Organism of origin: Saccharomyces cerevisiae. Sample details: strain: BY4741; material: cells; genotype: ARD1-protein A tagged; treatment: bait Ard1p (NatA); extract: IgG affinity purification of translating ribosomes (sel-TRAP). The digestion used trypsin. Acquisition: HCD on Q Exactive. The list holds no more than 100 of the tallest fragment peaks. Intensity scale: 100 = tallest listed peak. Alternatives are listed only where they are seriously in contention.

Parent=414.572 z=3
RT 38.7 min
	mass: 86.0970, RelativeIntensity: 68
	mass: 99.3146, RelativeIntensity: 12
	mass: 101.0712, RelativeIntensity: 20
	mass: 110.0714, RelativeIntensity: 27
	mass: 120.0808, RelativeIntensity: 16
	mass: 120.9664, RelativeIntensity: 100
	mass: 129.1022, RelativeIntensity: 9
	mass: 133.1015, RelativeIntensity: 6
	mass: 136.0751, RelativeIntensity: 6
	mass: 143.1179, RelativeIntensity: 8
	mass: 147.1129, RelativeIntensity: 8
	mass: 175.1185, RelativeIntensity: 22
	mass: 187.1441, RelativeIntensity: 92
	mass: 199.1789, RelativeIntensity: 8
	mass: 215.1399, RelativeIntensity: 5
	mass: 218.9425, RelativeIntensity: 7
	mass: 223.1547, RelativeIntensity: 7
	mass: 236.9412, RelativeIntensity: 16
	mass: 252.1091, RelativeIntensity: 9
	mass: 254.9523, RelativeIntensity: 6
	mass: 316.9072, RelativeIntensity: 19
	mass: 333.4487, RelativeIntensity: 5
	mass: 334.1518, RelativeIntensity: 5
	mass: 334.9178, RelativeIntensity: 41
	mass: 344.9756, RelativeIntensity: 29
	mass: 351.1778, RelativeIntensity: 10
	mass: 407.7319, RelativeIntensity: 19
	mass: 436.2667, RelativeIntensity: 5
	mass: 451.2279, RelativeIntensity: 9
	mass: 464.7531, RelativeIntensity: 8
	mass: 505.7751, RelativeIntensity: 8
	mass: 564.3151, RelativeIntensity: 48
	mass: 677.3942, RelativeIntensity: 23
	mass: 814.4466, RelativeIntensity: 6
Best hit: TLVNHILFER
Estimated confidence: confident, 99%
Calculated mass: 1240.6928 Da
Explained intensity: 54%
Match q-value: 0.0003
Protein: Inhibitory regulator protein IRA2 (IRA2, P19158)
Measured neutral mass: 1240.694 Da
Labelled peaks: y1 = 175.1185 | y3 = 451.2279 | y4 = 564.3151 | y5 = 677.3942 | y6 = 814.4466 | y6²⁺ = 407.7319 | y7²⁺ = 464.7531 | b2 = 215.1399 | y8-NH3²⁺ = 505.7751 | a2 = 187.1441 | internal-NH = 252.1091 | internal-VNH = 351.1778 | imm. L/I = 86.0970 | imm. H = 110.0714 | imm. F = 120.0808